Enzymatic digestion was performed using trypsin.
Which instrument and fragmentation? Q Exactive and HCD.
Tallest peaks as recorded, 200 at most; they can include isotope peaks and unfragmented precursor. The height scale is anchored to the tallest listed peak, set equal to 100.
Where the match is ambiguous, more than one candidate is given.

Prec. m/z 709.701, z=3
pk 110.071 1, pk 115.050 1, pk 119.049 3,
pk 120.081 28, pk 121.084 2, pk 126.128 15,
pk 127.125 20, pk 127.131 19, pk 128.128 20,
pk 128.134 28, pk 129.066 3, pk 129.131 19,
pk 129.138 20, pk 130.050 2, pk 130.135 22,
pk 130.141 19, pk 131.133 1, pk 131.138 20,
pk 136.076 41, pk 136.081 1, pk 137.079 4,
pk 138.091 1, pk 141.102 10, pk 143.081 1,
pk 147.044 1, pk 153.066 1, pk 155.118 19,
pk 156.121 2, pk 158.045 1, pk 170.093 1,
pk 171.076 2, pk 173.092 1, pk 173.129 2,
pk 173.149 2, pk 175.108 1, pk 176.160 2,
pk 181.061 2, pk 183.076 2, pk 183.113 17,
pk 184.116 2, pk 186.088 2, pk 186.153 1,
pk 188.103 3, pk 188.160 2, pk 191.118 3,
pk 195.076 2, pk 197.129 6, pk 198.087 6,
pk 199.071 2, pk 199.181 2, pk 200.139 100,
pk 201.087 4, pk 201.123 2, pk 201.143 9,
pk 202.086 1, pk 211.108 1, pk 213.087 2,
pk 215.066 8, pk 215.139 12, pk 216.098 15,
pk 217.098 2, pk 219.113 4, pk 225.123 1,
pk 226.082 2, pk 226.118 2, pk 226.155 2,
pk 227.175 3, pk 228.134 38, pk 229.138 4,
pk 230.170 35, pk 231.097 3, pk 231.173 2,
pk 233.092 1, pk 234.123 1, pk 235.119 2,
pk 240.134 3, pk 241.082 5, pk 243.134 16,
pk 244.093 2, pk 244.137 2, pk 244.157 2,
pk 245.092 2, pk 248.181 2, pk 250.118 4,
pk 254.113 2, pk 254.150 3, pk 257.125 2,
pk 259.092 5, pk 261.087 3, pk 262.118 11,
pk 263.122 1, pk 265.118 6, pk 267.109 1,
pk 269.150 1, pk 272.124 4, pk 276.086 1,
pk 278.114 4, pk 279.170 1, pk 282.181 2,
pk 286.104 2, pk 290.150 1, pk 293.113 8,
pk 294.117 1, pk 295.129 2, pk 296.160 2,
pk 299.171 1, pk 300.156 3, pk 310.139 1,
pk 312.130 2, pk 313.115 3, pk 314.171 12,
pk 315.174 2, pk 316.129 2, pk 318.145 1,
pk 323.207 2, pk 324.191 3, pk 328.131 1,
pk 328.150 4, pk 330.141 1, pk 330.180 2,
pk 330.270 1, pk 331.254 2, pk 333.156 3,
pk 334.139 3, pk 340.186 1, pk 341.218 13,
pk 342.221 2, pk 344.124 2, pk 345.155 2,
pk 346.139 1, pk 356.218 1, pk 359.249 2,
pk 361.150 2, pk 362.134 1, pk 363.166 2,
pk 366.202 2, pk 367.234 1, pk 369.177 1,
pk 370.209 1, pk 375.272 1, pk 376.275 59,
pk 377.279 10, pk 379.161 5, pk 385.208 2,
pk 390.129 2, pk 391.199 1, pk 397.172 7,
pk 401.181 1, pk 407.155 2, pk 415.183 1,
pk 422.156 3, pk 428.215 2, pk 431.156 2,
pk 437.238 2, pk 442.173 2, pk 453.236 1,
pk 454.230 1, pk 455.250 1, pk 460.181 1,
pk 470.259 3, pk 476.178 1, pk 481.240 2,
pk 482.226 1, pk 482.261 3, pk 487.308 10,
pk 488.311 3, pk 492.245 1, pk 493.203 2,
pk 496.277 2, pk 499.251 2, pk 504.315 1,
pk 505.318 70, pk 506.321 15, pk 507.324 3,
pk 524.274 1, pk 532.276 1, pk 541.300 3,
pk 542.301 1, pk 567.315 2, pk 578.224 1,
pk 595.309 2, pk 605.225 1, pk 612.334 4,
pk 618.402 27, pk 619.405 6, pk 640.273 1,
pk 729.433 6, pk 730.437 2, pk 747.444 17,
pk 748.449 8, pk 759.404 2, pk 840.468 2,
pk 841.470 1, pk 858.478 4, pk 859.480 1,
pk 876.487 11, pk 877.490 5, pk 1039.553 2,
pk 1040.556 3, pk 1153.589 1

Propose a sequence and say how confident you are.
NILEAAFNTNYEEIEK(tmt), near certain

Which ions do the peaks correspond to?
y1 +K(tmt) 376.275; y2 +E 505.318; y3 +I 618.402; y4 +E 747.444; y5 +E 876.487; y6 +Y 1039.553; y7 +N 1153.589; b2 +NI 228.134; b3 +L 341.218; b4 +E 470.259; b5 +A 541.300; b6 +A 612.334; b7 +F 759.404; y1-NH3 359.249; y2-H2O 487.308; y2-H2O(2+) 244.157; y4-H2O 729.433; y5-H2O 858.478; b2-NH3 211.108; b3-H2O 323.207; b3-NH3 324.191; b4-NH3 453.236; b5-NH3 524.274; b6-NH3 595.309; a2 200.139; int. AA 143.081; int. EA-CO 173.092; int. EA-H2O 183.076; int. NT-CO 188.103; int. AF-CO 191.118; int. NT-H2O 198.087; int. IL-CO 199.181; int. EA 201.087; int. LE-CO 215.139; int. NT 216.098; int. AF 219.113; int. LE-H2O 225.123; int. IL 227.175; int. EE-CO 231.097; int. FN-CO 234.123; int. EE-H2O 241.082; int. LE 243.134; int. NY-CO 250.118; int. EAA-H2O 254.113; int. EE 259.092; int. FN 262.118; int. YE-CO 265.118; int. EAA 272.124; int. NY 278.114; int. AAF 290.150; int. YE 293.113; int. LEA-H2O 296.160; int. NTN-H2O 312.130; int. LEA 314.171; int. NTN 330.141; int. AFN 333.156; int. FNT-H2O 345.155; int. ILE 356.218; int. TNY-H2O 361.150; int. FNT 363.166; int. TNY 379.161; int. LEAA 385.208; int. NYE 407.155; int. YEE 422.156; int. NTNY 493.203; imm. F 120.081; imm. Y 136.076; intact tag 230.170; reporter ion 126.128; reporter ion 127.125; reporter ion 127.131; reporter ion 128.128; reporter ion 128.134; reporter ion 129.131; reporter ion 129.138; reporter ion 130.135; reporter ion 130.141; reporter ion 131.133; reporter ion 131.138; imm. F iso1 121.084; imm. Y iso1 137.079; a2 iso1 201.143; b2 iso1 229.138; intact tag iso1 231.173; int. LE iso1 244.137; int. FN iso1 263.122; int. YE iso1 294.117; int. LEA iso1 315.174; b3 iso1 342.221; y1 iso1 377.279; y2-H2O iso1 488.311; y2 iso1 506.321; y2 iso2 507.324; b5 iso1 542.301; y3 iso1 619.405; y4-H2O iso1 730.437; y4 iso1 748.449; y5-H2O iso1 859.480; y5 iso1 877.490; y6 iso1 1040.556

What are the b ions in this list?
b2, b3, b4, b5, b6 and b7.

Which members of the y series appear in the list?
y1, y2, y3, y4, y5, y6 and y7.